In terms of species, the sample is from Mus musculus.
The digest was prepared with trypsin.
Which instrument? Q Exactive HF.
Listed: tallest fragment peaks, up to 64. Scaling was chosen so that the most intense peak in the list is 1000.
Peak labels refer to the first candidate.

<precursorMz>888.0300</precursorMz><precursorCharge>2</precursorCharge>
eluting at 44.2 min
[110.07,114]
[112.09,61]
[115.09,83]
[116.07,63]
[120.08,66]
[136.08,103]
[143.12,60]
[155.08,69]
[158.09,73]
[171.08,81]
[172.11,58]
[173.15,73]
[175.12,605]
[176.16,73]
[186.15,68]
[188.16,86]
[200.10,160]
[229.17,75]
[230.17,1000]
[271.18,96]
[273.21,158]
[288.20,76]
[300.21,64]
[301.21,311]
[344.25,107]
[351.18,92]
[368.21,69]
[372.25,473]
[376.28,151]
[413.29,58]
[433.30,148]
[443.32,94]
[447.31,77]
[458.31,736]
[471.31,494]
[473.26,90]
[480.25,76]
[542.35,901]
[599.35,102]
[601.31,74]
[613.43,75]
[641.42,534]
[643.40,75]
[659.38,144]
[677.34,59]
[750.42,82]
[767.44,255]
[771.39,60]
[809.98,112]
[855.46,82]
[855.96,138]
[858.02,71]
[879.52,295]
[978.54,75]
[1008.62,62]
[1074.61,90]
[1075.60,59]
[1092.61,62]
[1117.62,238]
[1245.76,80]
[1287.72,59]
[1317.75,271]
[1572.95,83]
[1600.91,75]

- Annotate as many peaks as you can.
  175.12 → y1
288.20 → y2
458.31 → y4
767.44 → y7
301.21 → b1
372.25 → b2
471.31 → b3
542.35 → b4
641.42 → b5
1008.62 → b8
1317.75 → b11
659.38 → b11^2
158.09 → y1-NH3
271.18 → y2-NH3
750.42 → y7-NH3
1117.62 → y10-NH3
1287.72 → y12-NH3
273.21 → a1
344.25 → a2
443.32 → a3
613.43 → a5
879.52 → parent-NH3^2
368.21 → internal PNR
480.25 → internal PPDAV
677.34 → internal PNRPPD
112.09 → immonium R-NH3
230.17 → tag ion

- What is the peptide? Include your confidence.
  {"[TMT6plex]-AAVAVPNRPPDAVLR": "secure"}

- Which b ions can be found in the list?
  b1, b2, b3, b4, b5, b8 and b11.